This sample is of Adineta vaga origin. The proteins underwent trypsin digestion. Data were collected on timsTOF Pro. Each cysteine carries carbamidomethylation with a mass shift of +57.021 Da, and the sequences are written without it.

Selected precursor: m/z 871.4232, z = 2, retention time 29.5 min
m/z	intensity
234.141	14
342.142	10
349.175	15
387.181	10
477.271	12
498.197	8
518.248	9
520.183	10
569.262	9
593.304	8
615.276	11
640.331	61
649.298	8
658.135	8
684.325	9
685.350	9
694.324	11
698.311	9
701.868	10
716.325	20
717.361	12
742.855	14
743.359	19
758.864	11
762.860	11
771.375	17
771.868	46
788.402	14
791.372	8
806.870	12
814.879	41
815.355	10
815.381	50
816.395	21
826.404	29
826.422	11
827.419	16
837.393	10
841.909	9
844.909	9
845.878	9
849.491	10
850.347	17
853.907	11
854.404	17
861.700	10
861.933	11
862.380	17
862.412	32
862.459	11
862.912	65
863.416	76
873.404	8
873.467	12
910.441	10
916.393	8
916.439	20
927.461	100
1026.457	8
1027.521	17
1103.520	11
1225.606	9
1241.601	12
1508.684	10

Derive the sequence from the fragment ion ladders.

The precursor at m/z 871.4232 with charge 2+ has a neutral mass of 1740.832 Da.

y ladder as read from the C-terminus, with water plus a proton (19.018) as the base:
y2 234.141: +215.123 = a gap that could be K + S
y3 349.175: +115.034 = D
y4 477.271: +128.096 = K
y5 640.331: +163.060 = Y
y6 826.404: +186.073 = W
y7 927.461: +101.057 = T
y(n) 1241.601: +314.140 = a gap that could be Q + W
The last y ion falls 500.24 short of MH+, which corresponds to unidentified residues

The b series is read from the N-terminus and starts from a proton (1.007):
b(n) 387.181: +386.174 = unidentified residues
b(n) 615.276: +228.095 = a gap that could be D + L/I, or E + V, or M + P, or N + N
b(n) 716.325: +101.049 = T
b(n) 815.381: +99.056 = V
b(n) 916.439: +101.058 = T
b(n) 1508.684: +592.245 = unidentified residues
From the last b ion up to MH+ less water: 215.14 = a gap that could be K + S

The complement of y 1241.601 lies 114.06 from b 387.181: N
The complement of y 1241.601 lies 114.03 from b 615.276: N

These steps get as far as <gap 386.174>NNTVTWYKD<gap 215.123>, leaving the gaps open.

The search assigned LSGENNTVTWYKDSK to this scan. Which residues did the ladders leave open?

The gap of 386.174 is LSGE, calculated 386.180.
The gap of 215.123 is SK, calculated 215.127.
Peptide mass: 1740.832 Da (calculated).

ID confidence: secure, 99%
Ions assigned:
234.141 y2
349.175 y3
387.181 b4
477.271 y4
615.276 b6
640.331 y5
698.311 b7-H2O
716.325 b7
742.855 y12²⁺
743.359 y12²⁺ 13C
762.860 y13-NH3²⁺
771.375 y13²⁺
814.879 y14²⁺
815.381 b8
826.404 y6
862.412 p-H2O²⁺
862.912 p-NH3²⁺
863.416 p-NH3²⁺ 13C
910.441 y7-NH3
916.439 b9
927.461 y7
1241.601 y10
1508.684 b13